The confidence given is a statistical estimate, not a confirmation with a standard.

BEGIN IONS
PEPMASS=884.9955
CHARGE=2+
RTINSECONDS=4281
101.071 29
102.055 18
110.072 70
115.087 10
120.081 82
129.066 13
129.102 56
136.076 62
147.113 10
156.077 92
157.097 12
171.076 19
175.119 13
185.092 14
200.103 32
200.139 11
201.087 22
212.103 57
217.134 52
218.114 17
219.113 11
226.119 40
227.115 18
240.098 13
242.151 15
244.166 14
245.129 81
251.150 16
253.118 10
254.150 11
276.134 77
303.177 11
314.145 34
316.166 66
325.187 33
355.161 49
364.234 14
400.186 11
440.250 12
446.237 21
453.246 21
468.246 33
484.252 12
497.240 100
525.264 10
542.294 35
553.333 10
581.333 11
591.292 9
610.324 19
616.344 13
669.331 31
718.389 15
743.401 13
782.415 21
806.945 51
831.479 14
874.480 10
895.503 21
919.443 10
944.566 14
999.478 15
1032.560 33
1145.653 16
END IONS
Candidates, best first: {"GVPQEIIHLIGQGISAH": "99%"}
Mods: none | Chemical formula: C79H129N23O23 | Monoisotopic mass: 1767.9632 Da | Precursor mass error: +7.5 ppm | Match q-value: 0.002 | Observed mass: 1767.976 Da | Specificity: one end was not made by the enzyme
Peaks accounted for:
- imm(Q), 101.071
- imm(E), 102.055
- imm(H), 110.072
- a2+, 129.102
- y1+, 156.077
- b2+, 157.097
- y2+, 227.115
- b3+, 254.150
- y3+, 314.145
- int(VPQ), 325.187
- int(PQE), 355.161
- int(IIH), 364.234
- int(PQEI), 468.246
- y5+, 484.252
- int(PQEII), 581.333
- y7+, 669.331
- int(PQEIIH), 718.389
- y8+, 782.415
- y15++, 806.945
- b8+, 874.480
- y9+, 895.503
- y10+, 1032.560
- y11+, 1145.653

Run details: The analysed material came from Drosophila melanogaster. Ovaries from about 100 w1118 flies lysed in RIPA buffer, Nxf3 immunoprecipitated with an antibody on protein A/G magnetic beads, trypsin-digested on beads, analysed on a Q Exactive HF and searched with SequestHT in Proteome Discoverer 2.2. Experimental condition: strain: w1118; material: ovary; genotype: wild type (control); time: 3-5 days old; treatment: Nxf3 immunoprecipitation; extract: anti-Nxf3 immunoprecipitate, on-bead trypsin digest. Proteins were digested with trypsin. The instrument was Q Exactive HF, and the fragmentation method was HCD.